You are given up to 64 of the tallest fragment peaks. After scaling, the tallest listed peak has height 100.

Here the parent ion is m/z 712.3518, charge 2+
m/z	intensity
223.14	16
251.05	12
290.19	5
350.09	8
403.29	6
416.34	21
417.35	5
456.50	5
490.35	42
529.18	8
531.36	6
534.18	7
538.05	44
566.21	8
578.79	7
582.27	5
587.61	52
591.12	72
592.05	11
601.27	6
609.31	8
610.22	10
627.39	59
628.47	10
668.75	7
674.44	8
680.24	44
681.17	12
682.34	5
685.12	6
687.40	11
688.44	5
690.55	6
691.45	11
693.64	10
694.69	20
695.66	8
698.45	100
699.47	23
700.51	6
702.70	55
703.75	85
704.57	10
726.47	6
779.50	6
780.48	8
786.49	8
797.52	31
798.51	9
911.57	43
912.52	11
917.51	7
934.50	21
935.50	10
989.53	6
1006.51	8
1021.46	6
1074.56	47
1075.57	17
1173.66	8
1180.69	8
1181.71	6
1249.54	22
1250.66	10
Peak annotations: 290.19 = y(2) +DR, 403.29 = y(3) +L, 490.35 = y(4) +S, 698.45 = y(6) +AH, 797.52 = y(7) +V, 911.57 = y(8) +N, 456.50 = y(8)²⁺, 1074.56 = y(9) +Y, 538.05 = y(9)²⁺, 1173.66 = y(10) +V, 587.61 = y(10)²⁺, 251.05 = b(2) +SY, 726.47 = b(6), 934.50 = b(8) +AH, 1021.46 = b(9) +S, 1249.54 = b(11) +LD, 917.51 = b(8)-NH3, 223.14 = a(2), 350.09 = y(6)²⁺ or b(3), 627.39 = y(5) or b(5), 780.48 = b(7)-NH3 or y(7)-NH3, 703.75 = precursor-H2O²⁺, 699.47 = y(6)+i, 798.51 = y(7)+i, 912.52 = y(8)+i, 935.50 = b(8)+i, 1075.57 = y(9)+i, 1250.66 = b(11)+i
Sequences that fit:
- SYVYNVAHSLDR, almost certain, 99%
PTMs: none; Theoretical neutral mass: 1422.6892 Da; Share of listed intensity explained: 61%; Backbone bonds with an ion: 9 of 11; Order taken from the database: S1-Y2, A7-H8

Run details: This one is from Magallana gigas. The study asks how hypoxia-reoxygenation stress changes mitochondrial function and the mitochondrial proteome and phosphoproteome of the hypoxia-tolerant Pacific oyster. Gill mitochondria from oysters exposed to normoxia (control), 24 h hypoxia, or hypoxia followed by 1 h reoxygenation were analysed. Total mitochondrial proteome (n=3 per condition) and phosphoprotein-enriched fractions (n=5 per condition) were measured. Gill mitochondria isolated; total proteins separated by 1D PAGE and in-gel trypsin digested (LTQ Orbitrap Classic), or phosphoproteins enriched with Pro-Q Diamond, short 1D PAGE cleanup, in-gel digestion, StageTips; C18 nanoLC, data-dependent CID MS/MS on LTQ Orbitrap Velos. Sample details: material: gill mitochondria. The protease used was trypsin. Fragmentation type: CID. Low-resolution MS/MS; allow 0.5 m/z on fragment masses.